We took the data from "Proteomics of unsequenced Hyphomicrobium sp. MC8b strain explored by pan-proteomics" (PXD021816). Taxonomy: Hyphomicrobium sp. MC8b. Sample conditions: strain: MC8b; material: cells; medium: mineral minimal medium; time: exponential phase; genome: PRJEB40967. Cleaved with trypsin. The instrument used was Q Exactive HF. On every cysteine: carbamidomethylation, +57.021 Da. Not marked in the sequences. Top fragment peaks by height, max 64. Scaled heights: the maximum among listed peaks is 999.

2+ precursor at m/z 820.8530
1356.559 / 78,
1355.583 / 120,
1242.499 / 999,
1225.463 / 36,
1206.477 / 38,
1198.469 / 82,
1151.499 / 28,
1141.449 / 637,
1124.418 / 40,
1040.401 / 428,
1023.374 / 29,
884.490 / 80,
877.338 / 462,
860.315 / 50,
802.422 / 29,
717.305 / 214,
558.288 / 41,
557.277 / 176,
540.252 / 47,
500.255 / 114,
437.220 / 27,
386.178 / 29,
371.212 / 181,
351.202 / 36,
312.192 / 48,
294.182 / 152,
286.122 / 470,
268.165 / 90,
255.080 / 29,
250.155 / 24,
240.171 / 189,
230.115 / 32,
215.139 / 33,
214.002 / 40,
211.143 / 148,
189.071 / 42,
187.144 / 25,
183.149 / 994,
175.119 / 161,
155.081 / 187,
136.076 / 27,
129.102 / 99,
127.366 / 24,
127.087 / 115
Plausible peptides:
- MGPITTYCCGPNNR: secure, 99%
Mods: only the fixed ones
Precursor mass error: +0.6 ppm
Share of listed intensity explained: 85%
Cleavages seen: 10 of 13
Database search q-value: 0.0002
Neutral mass: 1639.691 Da
Order taken from the database: M1-G2, P11-N13
Matched peaks: 1242.50 (y10), 183.15 (PI-CO internal), 1141.45 (b10), 286.12 (b3), 877.34 (y7), 1040.40 (y8), 717.31 (y6), 155.08 (GP internal), 557.28 (y5), 175.12 (y1), 294.18 (PIT-H2O internal), 211.14 (PI internal), 1355.58 (y11), 127.09 (GP-CO internal), 500.26 (b5), 268.17 (GPI internal), 860.32 (y7-NH3), 312.19 (PIT internal), 540.25 (y5-NH3), 189.07 (b2), 1124.42 (y9-NH3), 1225.46 (y10-NH3), 215.14 (IT internal), 386.18 (y3-NH3), 1023.37 (y8-NH3), 136.08 (Y immonium), 187.14 (IT-CO internal)